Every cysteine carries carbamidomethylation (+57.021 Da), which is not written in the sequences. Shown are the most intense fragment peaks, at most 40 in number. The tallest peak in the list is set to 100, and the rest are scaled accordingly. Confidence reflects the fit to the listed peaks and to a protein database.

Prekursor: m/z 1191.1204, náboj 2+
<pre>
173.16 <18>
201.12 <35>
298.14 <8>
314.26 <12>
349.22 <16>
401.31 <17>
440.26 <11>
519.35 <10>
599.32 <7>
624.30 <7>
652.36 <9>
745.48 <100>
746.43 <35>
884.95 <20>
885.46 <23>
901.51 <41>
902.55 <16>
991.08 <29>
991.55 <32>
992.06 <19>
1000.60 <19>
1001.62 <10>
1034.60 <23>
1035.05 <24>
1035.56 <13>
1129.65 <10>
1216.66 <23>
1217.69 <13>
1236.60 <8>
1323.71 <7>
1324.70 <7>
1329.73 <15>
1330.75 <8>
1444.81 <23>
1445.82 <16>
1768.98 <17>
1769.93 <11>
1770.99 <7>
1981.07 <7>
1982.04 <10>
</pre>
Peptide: TVISPDPNLDLSEVGVPEAVAMK
Probability correct: 99%
PTMs: none | Elemental formula: C104H173N25O36S | Theoretical neutral mass: 2380.2196 Da | Explained intensity: 76% | Bonds covered: 13 of 22 | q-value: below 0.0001 | Protein: Multifunctional fusion protein (rpo1C, A9A460) | Neutral mass: 2380.226 Da | Order not shown by the fragments: T1-V2, P5-D6, P7-L9, G15-V16, P17-E18, A19-V20, A21-K23
Fragment assignments: a(2) = 173.16 | b(2) = 201.12 | b(3) = 314.26 | y(3) = 349.22 | b(4) = 401.31 | y(5) = 519.35 | y(7) = 745.48 | y(7) isotope = 746.43 | y(17)(2+) = 885.46 | y(9) = 901.51 | y(9) isotope = 902.55 | y(19)(2+) = 991.08 | y(10) = 1000.60 | y(10) isotope = 1001.62 | b(10)-H2O = 1034.60 | y(11) = 1129.65 | y(12) = 1216.66 | y(12) isotope = 1217.69 | y(13) = 1329.73 | y(13) isotope = 1330.75 | y(14) = 1444.81 | y(14) isotope = 1445.82 | y(17) = 1768.98 | y(17) isotope = 1769.93 | y(19) = 1981.07 | y(19) isotope = 1982.04

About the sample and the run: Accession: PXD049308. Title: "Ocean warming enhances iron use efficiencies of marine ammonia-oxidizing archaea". The sample was prepared from Nitrosopumilus maritimus SCM1. The study asks how growth temperature and iron availability interact to shape iron requirements and iron use efficiency in the marine ammonia-oxidizing archaeon Nitrosopumilus maritimus SCM1. Cultures were grown at 23, 27 and 32 °C under low-iron (250 nM) and high-iron (1.25 µM) conditions, and whole-cell proteomes were compared. Sample details: strain: SCM1; material: whole cells; medium: trace metal clean medium with 1 mM ammonia. Digestion of the proteins employed trypsin. Which instrument? Orbitrap Fusion. The fragment scans are low resolution (about ±0.5 m/z).